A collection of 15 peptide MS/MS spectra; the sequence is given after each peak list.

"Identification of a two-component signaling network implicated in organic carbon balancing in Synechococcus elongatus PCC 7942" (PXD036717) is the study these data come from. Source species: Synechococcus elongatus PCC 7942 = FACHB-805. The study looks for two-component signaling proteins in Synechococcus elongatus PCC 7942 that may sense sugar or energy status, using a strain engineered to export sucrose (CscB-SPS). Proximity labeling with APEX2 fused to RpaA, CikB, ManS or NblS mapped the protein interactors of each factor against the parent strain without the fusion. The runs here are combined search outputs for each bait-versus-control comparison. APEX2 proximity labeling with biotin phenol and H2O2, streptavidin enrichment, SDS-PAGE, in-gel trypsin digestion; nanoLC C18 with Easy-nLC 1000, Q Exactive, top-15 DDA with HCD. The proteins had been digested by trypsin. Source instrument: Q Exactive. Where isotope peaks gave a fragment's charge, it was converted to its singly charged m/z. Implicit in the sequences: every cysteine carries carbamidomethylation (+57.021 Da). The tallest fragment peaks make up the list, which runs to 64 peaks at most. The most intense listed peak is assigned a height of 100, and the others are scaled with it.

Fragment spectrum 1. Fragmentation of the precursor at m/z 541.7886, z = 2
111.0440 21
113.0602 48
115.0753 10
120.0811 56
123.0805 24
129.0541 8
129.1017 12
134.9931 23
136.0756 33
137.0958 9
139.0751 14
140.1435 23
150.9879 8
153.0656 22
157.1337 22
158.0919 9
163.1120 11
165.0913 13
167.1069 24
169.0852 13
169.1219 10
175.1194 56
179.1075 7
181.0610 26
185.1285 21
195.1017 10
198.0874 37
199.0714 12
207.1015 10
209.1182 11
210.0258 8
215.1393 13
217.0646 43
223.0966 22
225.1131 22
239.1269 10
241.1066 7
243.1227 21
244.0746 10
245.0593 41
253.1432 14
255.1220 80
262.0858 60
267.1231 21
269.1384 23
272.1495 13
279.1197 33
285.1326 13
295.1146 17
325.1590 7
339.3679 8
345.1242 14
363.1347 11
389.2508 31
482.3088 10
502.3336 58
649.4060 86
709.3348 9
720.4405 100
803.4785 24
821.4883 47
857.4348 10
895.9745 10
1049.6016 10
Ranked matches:
1. M[+15.9949]NTAFLTLR: 0.99
Ions assigned:
- immonium F, 120.0811
- y1-NH3, 158.0919
- y1, 175.1194
- b2-CH4SO, 198.0874
- internal LT, 215.1393
- b2-H2O, 244.0746
- b2-NH3, 245.0593
- b2, 262.0858
- b3-H2O, 345.1242
- b3, 363.1347
- y3, 389.2508
- y4, 502.3336
- y5, 649.4060
- y6, 720.4405
- y7-H2O, 803.4785
- y7, 821.4883

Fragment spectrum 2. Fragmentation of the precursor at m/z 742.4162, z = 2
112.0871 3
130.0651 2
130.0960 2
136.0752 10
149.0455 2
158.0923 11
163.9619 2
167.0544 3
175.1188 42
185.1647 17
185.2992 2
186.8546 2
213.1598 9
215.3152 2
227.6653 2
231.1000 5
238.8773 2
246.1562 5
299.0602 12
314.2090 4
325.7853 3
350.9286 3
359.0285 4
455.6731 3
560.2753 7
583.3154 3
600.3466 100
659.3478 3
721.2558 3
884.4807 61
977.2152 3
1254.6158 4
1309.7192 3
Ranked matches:
1. VLTELGRDPSAAVR: 0.90
Ions assigned:
- immonium R-NH3, 112.0871
- y1-NH3, 158.0923
- y1, 175.1188
- a2, 185.1647
- b2, 213.1598
- internal TE, 231.1000
- b3, 314.2090
- y6-NH3, 583.3154
- y6, 600.3466
- b8, 884.4807
- b13, 1309.7192

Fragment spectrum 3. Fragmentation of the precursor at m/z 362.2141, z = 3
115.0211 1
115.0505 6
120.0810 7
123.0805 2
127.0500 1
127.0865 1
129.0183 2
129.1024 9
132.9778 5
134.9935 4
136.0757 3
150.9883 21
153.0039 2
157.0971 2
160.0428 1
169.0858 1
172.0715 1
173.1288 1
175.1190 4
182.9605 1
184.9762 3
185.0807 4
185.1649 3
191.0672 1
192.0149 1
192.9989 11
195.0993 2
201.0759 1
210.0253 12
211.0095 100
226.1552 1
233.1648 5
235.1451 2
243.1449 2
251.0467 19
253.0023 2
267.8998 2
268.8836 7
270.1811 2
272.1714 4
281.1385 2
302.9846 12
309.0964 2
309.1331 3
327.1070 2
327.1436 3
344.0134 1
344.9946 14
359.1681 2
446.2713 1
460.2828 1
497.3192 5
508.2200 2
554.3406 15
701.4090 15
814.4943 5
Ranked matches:
1. GGGVIFGPKPR: 0.99
Ions assigned:
- b2, 115.0505
- immonium F, 120.0810
- b3, 172.0715
- y1, 175.1190
- y2, 272.1714
- y4, 497.3192
- y5, 554.3406
- y6, 701.4090
- y7, 814.4943

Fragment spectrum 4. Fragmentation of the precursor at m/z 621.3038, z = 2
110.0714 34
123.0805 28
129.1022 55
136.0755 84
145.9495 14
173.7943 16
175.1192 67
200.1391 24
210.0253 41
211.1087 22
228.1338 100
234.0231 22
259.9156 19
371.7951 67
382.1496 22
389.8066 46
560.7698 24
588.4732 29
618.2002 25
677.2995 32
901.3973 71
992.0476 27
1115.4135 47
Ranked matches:
1. LNISHNCLDR: 0.90
Ions assigned:
- immonium H, 110.0714
- y1, 175.1192
- a2, 200.1391
- b2-NH3, 211.1087
- b2, 228.1338
- y5, 677.2995
- y7, 901.3973

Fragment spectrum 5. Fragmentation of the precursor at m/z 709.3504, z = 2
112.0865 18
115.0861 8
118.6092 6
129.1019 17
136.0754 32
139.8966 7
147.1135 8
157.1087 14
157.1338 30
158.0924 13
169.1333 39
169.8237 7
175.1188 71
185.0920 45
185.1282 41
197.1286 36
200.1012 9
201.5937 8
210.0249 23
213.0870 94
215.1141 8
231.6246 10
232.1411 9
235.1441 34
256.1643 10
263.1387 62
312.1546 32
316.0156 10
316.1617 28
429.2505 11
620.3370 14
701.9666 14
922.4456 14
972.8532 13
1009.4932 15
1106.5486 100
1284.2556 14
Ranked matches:
1. VPDPSNSTSTSAVR: 0.90
Ions assigned:
- immonium R-NH3, 112.0865
- y1-H2O, 157.1087
- y1-NH3, 158.0924
- a2, 169.1333
- y1, 175.1188
- b2, 197.1286
- b3, 312.1546
- y6, 620.3370
- y10, 1009.4932
- y11, 1106.5486

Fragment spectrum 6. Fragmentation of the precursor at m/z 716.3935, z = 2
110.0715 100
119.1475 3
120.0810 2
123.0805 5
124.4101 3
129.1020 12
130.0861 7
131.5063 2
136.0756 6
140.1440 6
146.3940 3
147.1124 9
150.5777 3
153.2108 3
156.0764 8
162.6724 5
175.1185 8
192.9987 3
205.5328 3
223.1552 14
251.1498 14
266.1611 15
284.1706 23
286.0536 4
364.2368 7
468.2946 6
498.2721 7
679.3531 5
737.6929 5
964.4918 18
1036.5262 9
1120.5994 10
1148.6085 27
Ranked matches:
1. DRFLFVADAIHK: 0.90
Ions assigned:
- immonium H, 110.0715
- immonium F, 120.0810
- y1-H2O, 129.1020
- y1-NH3, 130.0861
- y1, 147.1124
- internal IH-CO, 223.1552
- internal IH, 251.1498
- y2-H2O, 266.1611
- y2, 284.1706
- y4, 468.2946
- b5, 679.3531
- b8, 964.4918
- b10, 1148.6085

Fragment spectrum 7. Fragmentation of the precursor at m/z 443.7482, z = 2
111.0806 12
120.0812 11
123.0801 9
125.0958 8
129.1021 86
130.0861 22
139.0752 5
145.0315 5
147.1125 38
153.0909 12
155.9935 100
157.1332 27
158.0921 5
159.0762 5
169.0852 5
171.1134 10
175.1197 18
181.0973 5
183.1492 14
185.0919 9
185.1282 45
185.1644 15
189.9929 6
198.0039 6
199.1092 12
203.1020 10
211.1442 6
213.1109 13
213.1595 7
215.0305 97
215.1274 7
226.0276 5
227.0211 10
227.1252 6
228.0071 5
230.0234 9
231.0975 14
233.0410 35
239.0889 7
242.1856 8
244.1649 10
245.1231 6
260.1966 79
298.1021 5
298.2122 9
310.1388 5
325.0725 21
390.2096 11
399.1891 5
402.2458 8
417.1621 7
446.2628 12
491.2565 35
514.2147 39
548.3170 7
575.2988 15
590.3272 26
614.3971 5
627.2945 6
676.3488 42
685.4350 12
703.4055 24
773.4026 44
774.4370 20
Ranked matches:
1. IPTEADLK: 0.99
Ions assigned:
- y1-H2O, 129.1021
- y1-NH3, 130.0861
- y1, 147.1125
- a2, 183.1492
- b2, 211.1442
- y2-H2O, 242.1856
- y2, 260.1966
- internal PTEA, 399.1891
- internal TEAD, 417.1621
- y4, 446.2628
- internal PTEAD, 514.2147
- y5, 575.2988
- b6, 627.2945
- y6, 676.3488
- y7, 773.4026

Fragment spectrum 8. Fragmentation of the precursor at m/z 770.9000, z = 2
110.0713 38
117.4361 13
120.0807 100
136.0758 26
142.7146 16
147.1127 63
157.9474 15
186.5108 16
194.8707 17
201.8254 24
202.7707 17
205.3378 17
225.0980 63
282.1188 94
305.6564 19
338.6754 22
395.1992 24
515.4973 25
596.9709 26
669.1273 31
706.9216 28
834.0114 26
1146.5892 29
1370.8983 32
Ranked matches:
1. SHGIHAEPITFGFK: 0.90
Ions assigned:
- immonium H, 110.0713
- immonium F, 120.0807
- y1, 147.1127
- b2, 225.0980
- b3, 282.1188
- b4, 395.1992
- y10, 1146.5892

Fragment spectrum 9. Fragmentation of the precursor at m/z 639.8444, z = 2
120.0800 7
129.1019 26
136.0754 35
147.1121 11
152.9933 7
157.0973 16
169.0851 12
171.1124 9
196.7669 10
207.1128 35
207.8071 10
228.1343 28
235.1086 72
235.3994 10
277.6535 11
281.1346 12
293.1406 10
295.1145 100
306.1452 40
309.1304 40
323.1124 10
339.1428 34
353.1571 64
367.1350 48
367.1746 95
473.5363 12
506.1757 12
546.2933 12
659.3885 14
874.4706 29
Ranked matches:
1. YAAVSQLSNLGR: 0.90
Ions assigned:
- immonium Y, 136.0754
- a2, 207.1128
- b2, 235.1086
- b3, 306.1452
- y5, 546.2933
- y6, 659.3885
- y8, 874.4706

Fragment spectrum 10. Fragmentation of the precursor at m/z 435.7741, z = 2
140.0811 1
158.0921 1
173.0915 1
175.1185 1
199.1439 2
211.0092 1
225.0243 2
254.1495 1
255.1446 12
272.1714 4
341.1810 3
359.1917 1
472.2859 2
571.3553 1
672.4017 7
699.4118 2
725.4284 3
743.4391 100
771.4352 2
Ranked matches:
1. SLVVSLPR: 0.90
Ions assigned:
- y1-NH3, 158.0921
- y1, 175.1185
- y2-NH3, 255.1446
- y2, 272.1714
- y4, 472.2859
- y5, 571.3553

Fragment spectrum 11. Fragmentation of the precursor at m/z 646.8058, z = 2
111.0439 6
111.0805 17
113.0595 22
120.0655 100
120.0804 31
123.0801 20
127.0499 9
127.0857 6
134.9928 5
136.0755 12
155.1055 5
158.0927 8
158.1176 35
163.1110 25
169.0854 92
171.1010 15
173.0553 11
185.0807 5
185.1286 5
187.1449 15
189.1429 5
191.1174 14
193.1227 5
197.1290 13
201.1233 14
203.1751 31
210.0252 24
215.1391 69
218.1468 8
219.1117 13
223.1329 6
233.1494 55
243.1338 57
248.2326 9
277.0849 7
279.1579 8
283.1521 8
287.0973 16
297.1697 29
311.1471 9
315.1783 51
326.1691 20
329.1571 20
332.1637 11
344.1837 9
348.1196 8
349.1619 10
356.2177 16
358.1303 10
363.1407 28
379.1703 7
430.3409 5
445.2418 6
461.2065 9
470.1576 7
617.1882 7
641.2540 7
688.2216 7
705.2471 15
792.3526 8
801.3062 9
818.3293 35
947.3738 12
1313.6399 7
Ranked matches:
1. GDNAEM[+15.9949]AIIELT: 0.99
Ions assigned:
- y1, 120.0655
- b2, 173.0553
- y2-H2O, 215.1391
- y2, 233.1494
- b3, 287.0973
- internal M[+15.9949]AI, 332.1637
- y3-H2O, 344.1837
- internal AEM[+15.9949], 348.1196
- internal IIE, 356.2177
- b4, 358.1303
- internal EM[+15.9949]AI, 461.2065
- b5-NH3, 470.1576
- b6-NH3, 617.1882
- b7-CH4SO, 641.2540
- b7-NH3, 688.2216
- b7, 705.2471
- b8-NH3, 801.3062
- b8, 818.3293

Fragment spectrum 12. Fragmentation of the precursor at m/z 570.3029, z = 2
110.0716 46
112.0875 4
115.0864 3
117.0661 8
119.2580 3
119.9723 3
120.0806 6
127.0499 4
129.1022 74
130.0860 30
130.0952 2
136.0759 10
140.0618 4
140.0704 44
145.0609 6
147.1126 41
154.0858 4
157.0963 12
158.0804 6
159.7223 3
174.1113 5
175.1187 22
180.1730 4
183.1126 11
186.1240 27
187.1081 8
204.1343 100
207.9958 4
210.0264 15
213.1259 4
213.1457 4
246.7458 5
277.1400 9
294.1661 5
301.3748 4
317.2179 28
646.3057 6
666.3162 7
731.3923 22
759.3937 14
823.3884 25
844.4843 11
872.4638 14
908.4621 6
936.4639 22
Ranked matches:
1. HRDM[+15.9949]PGIIGK: 0.90
Ions assigned:
- immonium H, 110.0716
- immonium R-NH3, 112.0875
- y1-H2O, 129.1022
- y1-NH3, 130.0860
- y1, 147.1126
- y2-H2O, 186.1240
- y2-NH3, 187.1081
- y2, 204.1343
- b2-NH3, 277.1400
- b2, 294.1661
- y3, 317.2179
- b6-CH4SO, 646.3057
- b7-CH4SO, 759.3937
- b7, 823.3884
- b8, 936.4639

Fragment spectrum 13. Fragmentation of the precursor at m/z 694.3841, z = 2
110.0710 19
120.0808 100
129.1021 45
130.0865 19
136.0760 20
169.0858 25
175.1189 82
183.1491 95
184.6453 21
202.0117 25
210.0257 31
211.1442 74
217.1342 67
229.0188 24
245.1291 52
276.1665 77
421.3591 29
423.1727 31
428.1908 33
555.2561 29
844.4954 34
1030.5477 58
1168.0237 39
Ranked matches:
1. FPLGELTKPETR: 0.90
Ions assigned:
- immonium F, 120.0808
- y1, 175.1189
- internal PL-CO, 183.1491
- internal PL, 211.1442
- a2, 217.1342
- b2, 245.1291
- y2, 276.1665
- y7, 844.4954
- y9, 1030.5477

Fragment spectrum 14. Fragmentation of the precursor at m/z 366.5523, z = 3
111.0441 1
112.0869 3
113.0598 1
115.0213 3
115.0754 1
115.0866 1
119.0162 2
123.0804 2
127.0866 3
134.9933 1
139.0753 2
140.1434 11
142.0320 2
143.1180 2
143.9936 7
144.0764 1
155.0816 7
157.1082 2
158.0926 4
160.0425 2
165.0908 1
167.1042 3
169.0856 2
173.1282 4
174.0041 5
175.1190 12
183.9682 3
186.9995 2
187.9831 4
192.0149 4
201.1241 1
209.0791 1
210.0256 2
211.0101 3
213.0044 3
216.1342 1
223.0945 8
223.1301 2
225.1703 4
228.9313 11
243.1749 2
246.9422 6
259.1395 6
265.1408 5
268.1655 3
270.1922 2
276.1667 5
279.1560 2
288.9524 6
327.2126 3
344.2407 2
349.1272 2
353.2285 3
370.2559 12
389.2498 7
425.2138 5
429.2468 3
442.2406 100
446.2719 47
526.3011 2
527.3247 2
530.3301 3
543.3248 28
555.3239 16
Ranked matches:
1. RLGDLPGLTR: 0.99
Ions assigned:
- immonium R-NH3, 112.0869
- b2-NH3²⁺, 127.0866
- internal PG, 155.0816
- y1-H2O, 157.1082
- y1-NH3, 158.0926
- y1, 175.1190
- y2-NH3, 259.1395
- internal LPG, 268.1655
- b2, 270.1922
- y2, 276.1667
- b3, 327.2126
- y3, 389.2498
- b4-NH3, 425.2138
- y4-NH3, 429.2468
- b4, 442.2406
- y4, 446.2719
- y5-NH3, 526.3011
- y5, 543.3248
- b5, 555.3239

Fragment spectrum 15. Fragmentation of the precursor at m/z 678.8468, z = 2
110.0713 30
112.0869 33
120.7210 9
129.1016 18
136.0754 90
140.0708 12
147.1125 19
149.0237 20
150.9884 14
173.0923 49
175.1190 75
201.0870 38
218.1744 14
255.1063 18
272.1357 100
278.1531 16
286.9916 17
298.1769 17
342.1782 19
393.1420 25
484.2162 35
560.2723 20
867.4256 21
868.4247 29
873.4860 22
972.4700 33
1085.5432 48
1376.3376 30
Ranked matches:
1. RDPDLLSNSPSR: 0.90
Ions assigned:
- immonium R-NH3, 112.0869
- y1, 175.1190
- b2-NH3, 255.1063
- b2, 272.1357
- y3-NH3, 342.1782
- b4, 484.2162
- y5, 560.2723
- y8, 873.4860
- y10, 1085.5432